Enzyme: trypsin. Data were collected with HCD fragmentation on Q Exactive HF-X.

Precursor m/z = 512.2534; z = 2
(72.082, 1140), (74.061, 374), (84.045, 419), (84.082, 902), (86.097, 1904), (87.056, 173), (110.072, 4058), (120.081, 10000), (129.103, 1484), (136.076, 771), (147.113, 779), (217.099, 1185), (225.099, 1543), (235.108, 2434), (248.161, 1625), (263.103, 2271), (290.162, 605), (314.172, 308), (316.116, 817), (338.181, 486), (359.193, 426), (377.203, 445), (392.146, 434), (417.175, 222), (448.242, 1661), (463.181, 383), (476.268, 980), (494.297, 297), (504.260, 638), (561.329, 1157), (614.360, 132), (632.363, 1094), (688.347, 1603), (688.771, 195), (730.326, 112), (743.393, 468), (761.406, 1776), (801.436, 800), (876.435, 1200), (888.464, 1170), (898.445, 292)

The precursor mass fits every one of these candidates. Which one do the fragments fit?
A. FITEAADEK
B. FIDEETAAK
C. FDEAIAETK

Chosen: C (FDEAIAETK). The counts of b and y ions that match are 2 for A, 2 for B and 11 for C.

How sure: 99%
Labelled peaks: y1 147.113, y2 248.161, y3 377.203, y4 448.242, y5 561.329, y6 632.363, y7 761.406, y8 876.435, b2 263.103, b3 392.146, b4 463.181, y1-H2O 129.103, y3-H2O 359.193, y7-H2O 743.393, a2 235.108, int. EAI 314.172, int. DEA 316.116, T immonium 74.061, E-H2O immonium 84.045, K-NH3 immonium 84.082, L/I immonium 86.097, F immonium 120.081